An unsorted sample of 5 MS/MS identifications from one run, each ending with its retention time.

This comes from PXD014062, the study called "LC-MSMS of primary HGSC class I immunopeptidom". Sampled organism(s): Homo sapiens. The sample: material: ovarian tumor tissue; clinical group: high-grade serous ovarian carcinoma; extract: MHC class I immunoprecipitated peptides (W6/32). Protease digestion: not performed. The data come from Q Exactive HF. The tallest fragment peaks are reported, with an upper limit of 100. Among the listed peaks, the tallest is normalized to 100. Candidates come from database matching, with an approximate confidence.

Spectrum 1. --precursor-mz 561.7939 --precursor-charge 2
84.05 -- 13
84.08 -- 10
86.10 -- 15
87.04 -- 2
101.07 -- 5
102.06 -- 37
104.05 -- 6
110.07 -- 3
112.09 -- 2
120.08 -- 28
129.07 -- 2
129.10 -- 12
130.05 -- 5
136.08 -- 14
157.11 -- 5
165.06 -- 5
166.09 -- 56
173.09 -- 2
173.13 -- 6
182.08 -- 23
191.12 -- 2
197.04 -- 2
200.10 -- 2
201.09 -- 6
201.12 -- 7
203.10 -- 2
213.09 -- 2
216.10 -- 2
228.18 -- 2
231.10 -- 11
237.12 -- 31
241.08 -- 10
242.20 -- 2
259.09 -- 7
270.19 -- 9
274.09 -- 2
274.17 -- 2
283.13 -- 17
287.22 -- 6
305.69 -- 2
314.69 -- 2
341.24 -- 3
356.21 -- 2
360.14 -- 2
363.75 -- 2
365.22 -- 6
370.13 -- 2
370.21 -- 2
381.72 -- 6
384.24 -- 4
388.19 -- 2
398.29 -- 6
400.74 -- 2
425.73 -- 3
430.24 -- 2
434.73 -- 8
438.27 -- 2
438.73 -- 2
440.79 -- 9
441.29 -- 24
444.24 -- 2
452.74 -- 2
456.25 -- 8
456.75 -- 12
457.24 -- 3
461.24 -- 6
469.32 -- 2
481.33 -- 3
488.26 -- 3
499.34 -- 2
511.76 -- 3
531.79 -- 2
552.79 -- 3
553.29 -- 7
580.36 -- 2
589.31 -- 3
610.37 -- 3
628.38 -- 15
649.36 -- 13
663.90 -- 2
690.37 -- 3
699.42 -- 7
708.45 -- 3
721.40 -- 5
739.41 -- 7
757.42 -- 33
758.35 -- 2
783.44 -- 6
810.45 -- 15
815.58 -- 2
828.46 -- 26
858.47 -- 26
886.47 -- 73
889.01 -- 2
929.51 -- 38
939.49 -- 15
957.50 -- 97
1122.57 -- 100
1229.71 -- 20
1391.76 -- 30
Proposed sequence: RIKTEEEAF (confidence 0.99)
Fragment assignments:
  84.05 immonium E-H2O
  84.08 immonium K-NH3
  86.10 immonium L/I
  102.06 immonium E
  112.09 immonium R-NH3
  120.08 immonium F
  166.09 y1
  237.12 y2
  242.20 a2
  270.19 b2
  305.69 b5-H2O²⁺
  314.69 b5²⁺
  360.14 TEE internal
  370.21 b6-H2O²⁺
  398.29 b3
  434.73 b7-H2O²⁺
  481.33 b4-H2O
  499.34 b4
  552.79 p-H2O²⁺
  610.37 b5-H2O
  628.38 b5
  739.41 b6-H2O
  757.42 b6
  858.47 a7
  886.47 b7
  929.51 a8
  939.49 b8-H2O
  957.50 b8
RT: 37.9 min

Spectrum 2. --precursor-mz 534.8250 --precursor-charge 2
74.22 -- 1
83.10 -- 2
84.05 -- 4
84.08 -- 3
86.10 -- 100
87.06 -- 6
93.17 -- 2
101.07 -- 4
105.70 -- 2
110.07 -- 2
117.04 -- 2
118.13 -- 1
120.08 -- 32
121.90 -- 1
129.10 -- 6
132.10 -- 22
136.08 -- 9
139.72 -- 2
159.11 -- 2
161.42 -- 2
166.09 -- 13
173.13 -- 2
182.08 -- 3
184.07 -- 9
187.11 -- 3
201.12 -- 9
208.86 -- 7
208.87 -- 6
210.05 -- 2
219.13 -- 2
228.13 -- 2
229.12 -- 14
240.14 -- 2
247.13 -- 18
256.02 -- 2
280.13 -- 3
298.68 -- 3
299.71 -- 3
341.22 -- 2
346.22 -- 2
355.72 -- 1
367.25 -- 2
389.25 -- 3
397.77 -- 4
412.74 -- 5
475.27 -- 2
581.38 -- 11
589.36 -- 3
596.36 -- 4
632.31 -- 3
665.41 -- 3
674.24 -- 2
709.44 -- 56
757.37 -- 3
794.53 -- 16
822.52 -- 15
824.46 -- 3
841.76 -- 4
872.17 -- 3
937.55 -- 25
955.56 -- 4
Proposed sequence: LPRLTQLDL (confidence 0.99)
Fragment assignments:
  84.05 immonium Q-NH3
  86.10 immonium L/I
  101.07 immonium Q
  132.10 y1
  229.12 y2-H2O
  247.13 y2
  346.22 b6-H2O²⁺
  367.25 b3
  581.38 b5
  596.36 PRLTQ internal
  709.44 b6
  794.53 a7
  822.52 b7
  937.55 b8
  955.56 y8
RT: 93.4 min

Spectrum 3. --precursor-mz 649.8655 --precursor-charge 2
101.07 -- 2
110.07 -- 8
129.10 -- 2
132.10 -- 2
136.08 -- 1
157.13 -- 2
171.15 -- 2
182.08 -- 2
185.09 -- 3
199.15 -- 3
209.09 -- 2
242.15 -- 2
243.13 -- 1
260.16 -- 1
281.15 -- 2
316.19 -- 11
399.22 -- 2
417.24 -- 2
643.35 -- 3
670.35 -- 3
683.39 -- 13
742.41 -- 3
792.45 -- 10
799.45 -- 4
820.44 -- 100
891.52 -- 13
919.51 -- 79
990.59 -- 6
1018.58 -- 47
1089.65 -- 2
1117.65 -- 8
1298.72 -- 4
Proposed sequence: RQIGVEHVVVY (confidence 0.99)
Fragment assignments:
  101.07 immonium Q
  110.07 immonium H
  136.08 immonium Y
  171.15 VV-CO internal
  182.08 y1
  199.15 VV internal
  242.15 QI internal
  281.15 y2
  399.22 IGVE internal
  683.39 b6
  792.45 a7
  820.44 b7
  891.52 a8
  919.51 b8
  990.59 a9
  1018.58 b9
  1089.65 a10
  1117.65 b10
RT: 57.9 min

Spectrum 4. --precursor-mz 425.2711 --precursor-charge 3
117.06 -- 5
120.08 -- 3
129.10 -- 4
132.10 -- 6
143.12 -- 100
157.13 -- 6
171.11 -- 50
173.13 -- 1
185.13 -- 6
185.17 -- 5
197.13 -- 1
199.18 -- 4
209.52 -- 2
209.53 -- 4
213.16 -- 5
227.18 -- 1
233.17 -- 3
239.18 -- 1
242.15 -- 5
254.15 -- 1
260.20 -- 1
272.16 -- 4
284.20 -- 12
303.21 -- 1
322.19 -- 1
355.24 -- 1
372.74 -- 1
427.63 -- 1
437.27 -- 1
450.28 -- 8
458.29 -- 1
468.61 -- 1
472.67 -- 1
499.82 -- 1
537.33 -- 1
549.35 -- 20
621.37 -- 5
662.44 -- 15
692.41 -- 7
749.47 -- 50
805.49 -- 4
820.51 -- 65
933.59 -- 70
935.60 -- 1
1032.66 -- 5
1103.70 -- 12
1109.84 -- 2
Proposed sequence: AVAVLASLVFRK (confidence 0.99)
Fragment assignments:
  120.08 immonium F
  129.10 y1-H2O
  143.12 a2
  157.13 LA-CO internal
  171.11 b2
  185.13 LA internal
  185.17 VL-CO internal
  213.16 VL internal
  242.15 b3
  254.15 LAS-H2O internal
  272.16 LAS internal
  284.20 AVL internal
  303.21 y2
  355.24 AVLA internal
  450.28 y3
  458.29 y8-H2O²⁺
  549.35 y4
  662.44 y5
  749.47 y6
  820.51 y7
  933.59 y8
  1032.66 y9
  1103.70 y10
RT: 96.1 min

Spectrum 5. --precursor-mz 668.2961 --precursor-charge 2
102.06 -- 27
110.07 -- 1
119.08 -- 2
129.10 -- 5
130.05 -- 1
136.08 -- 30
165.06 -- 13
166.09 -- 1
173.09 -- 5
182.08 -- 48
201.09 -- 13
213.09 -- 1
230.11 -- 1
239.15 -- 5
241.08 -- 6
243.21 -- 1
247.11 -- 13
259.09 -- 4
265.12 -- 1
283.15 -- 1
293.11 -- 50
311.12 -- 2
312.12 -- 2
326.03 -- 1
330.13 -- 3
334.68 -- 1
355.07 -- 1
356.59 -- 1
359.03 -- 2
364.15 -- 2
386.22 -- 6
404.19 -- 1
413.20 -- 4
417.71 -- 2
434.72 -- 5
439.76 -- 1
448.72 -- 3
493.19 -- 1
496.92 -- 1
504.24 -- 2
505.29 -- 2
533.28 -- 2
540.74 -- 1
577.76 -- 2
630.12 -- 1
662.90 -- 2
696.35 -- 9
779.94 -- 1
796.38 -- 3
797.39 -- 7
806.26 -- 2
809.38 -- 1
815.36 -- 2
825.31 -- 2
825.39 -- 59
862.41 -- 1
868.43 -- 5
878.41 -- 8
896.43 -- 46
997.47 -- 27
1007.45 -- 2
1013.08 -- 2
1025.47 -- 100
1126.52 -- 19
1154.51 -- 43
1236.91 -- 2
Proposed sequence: TQRFYEAEEY (confidence 0.99)
Fragment assignments:
  102.06 immonium E
  136.08 immonium Y
  173.09 EA-CO internal
  182.08 y1
  201.09 EA internal
  213.09 b2-NH3
  230.11 b2
  241.08 EE-H2O internal
  259.09 EE internal
  293.11 y2-H2O
  311.12 y2
  312.12 EAE-H2O internal
  330.13 EAE internal
  364.15 YEA internal
  386.22 b3
  404.19 b6-H2O²⁺
  413.20 b6²⁺
  448.72 b7²⁺
  493.19 y4-H2O
  504.24 b8-H2O²⁺
  505.29 a4
  533.28 b4
  577.76 b9²⁺
  696.35 b5
  797.39 a6
  825.39 b6
  868.43 a7
  878.41 b7-H2O
  896.43 b7
  997.47 a8
  1007.45 b8-H2O
  1025.47 b8
  1126.52 a9
  1154.51 b9
RT: 52.8 min